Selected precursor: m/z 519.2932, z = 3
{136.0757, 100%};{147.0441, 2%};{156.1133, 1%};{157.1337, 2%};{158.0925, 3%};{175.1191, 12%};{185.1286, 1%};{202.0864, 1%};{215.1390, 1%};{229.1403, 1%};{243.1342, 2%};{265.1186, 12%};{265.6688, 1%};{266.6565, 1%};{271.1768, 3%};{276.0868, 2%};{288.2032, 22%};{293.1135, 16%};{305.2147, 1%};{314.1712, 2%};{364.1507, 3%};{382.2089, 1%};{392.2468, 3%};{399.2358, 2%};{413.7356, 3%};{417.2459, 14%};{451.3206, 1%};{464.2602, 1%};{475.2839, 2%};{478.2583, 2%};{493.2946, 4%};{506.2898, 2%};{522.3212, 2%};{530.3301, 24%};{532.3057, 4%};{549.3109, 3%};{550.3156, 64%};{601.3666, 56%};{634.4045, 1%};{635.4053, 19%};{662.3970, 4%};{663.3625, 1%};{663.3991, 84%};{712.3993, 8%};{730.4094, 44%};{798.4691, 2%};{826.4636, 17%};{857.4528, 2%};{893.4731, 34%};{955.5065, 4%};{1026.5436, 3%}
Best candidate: (tmtpro)-STGIYEALELR [very high]
PTMs: a TMTpro tag on the N-terminus | Formula: C63[13C]7H115N15[15N]2O22 | Intensity explained: 95% | Backbone bonds with an ion: 10 of 10 | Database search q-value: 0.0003 | Specificity: one end was not made by the enzyme | Order not shown by the fragments: none
Fragment matches:
| m/z | ion |
|---|---|
| 175.1191 | y1 |
| 288.2032 | y2 |
| 417.2459 | y3 |
| 530.3301 | y4 |
| 265.6688 | y4²⁺ |
| 601.3666 | y5 |
| 730.4094 | y6 |
| 893.4731 | y7 |
| 392.2468 | b1 |
| 493.2946 | b2 |
| 550.3156 | b3 |
| 663.3991 | b4 |
| 826.4636 | b5 |
| 955.5065 | b6 |
| 1026.5436 | b7 |
| 158.0925 | y1-NH3 |
| 271.1768 | y2-NH3 |
| 399.2358 | y3-H2O |
| 712.3993 | y6-H2O |
| 475.2839 | b2-H2O |
| 532.3057 | b3-H2O |
| 522.3212 | a3 |
| 635.4053 | a4 |
| 798.4691 | a5 |
| 157.1337 | AL-CO internal |
| 185.1286 | AL internal |
| 215.1390 | LE-CO internal |
| 243.1342 | LE internal |
| 265.1186 | YE-CO internal |
| 293.1135 | YE internal |
| 314.1712 | EAL internal |
| 364.1507 | YEA internal |
| 136.0757 | imm Y |
| 305.2147 | whole tag |

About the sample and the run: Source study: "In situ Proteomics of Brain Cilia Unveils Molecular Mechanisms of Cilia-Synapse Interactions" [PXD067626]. The analysed material came from Mus musculus. Conditions of this sample: extract: streptavidin-enriched biotinylated proteins; fraction: fraction 5. Enzyme used for proteolysis: trypsin. The data were collected using HCD fragmentation.